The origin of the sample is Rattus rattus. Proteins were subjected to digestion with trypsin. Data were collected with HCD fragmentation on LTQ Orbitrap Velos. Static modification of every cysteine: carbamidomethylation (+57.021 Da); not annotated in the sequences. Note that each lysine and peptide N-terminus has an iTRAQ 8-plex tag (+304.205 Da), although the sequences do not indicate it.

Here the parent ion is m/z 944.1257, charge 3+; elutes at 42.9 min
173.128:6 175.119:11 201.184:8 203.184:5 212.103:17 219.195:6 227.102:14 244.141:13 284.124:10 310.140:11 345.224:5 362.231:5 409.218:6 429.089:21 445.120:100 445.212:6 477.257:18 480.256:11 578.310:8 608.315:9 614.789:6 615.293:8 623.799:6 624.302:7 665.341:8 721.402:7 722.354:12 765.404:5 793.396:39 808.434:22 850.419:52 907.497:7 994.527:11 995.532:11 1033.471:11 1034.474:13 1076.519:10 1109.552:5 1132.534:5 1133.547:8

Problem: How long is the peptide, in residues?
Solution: Residues: 26.

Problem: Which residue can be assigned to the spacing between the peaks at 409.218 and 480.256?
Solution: The residue matching the gap of 71.038 is alanine (A), residue mass 71.037.

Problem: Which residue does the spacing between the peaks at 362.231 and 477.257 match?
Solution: gap=115.026; residue=aspartate (D); residue mass=115.027

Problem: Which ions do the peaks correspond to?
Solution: 175.119 y1, 227.102 int PE, 244.141 y2-H2O, 284.124 int GPE, 362.231 b1, 409.218 y3, 477.257 b2, 480.256 y4, 578.310 b3, 608.315 y5, 665.341 b4, 721.402 y6, 722.354 b5, 765.404 a6, 793.396 b6, 808.434 y7, 850.419 b7, 907.497 y8, 994.527 y9, 995.532 y9 M+1, 1076.519 b9, 1109.552 y10

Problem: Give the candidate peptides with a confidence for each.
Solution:
#1 GDTSGAGPETSLEGGTDSVSLQAFSR | confident, 99%

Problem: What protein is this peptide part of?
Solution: RNA-binding protein 10 (Rbm10, P70501, Rattus norvegicus), residues 395 to 420.

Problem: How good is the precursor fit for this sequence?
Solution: Compared with the calculated m/z (944.1263), the error amounts to -0.7 ppm.

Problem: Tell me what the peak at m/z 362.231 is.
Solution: The ion b1 accounts for m/z 362.231: the first residue (G), charge 1+.

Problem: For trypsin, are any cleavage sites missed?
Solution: The peptide contains none.